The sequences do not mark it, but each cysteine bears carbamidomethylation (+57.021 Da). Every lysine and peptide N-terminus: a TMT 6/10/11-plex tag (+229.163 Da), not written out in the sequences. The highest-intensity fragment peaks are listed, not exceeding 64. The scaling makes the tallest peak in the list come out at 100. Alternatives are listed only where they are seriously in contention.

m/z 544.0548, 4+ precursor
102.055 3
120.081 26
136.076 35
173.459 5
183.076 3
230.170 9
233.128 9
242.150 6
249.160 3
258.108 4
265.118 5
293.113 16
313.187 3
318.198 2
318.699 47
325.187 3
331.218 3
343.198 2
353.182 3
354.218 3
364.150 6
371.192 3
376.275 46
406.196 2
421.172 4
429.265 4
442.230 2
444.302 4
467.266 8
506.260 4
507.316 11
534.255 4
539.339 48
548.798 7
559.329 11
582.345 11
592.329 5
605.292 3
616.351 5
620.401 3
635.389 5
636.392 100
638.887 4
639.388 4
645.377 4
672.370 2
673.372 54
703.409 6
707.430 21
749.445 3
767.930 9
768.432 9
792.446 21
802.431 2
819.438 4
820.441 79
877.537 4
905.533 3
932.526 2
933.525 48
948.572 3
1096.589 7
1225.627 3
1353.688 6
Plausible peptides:
1. TLDGGFIYEAGLAPYK: very strong, 99%
Formula: C97[13C]8H159N19[15N]2O28 | Mass error: +1.3 ppm | Bond coverage: 15 of 15 | Source protein: Lactotransferrin (LTF, P02788) | Residues: 77-92 | Species: Homo sapiens | Precursor neutral mass: 2172.190 Da | Stretches of unproven order: none
Marked peaks:
- imm. E, 102.06
- imm. F, 120.08
- imm. Y, 136.08
- whole tag, 230.17
- int AGL, 242.15
- int EAG, 258.11
- int YE-CO, 265.12
- int YE, 293.11
- int AGLA, 313.19
- y_3(2+), 318.70
- b_1, 331.22
- y_4(2+), 354.22
- int YEA, 364.15
- int EAGL, 371.19
- y_1, 376.28
- int IYE, 406.20
- int YEAG, 421.17
- b_2, 444.30
- y_2, 539.34
- b_3, 559.33
- b_4, 616.35
- y_3, 636.39
- a_5, 645.38
- b_5, 673.37
- y_4, 707.43
- a_6, 792.45
- b_6-H2O, 802.43
- b_6, 820.44
- y_6, 877.54
- a_7, 905.53
- b_7, 933.53
- y_7, 948.57
- b_8, 1096.59
- b_9, 1225.63
- b_11, 1353.69

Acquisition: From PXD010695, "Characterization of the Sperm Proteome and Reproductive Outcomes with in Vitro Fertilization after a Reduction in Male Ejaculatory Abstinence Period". The sample is from Homo sapiens. Recorded for this sample: material: sperm from semen; clinical group: normal. Protein cleavage by trypsin. Mass spectrometer: Orbitrap Fusion. Fragmentation method: HCD.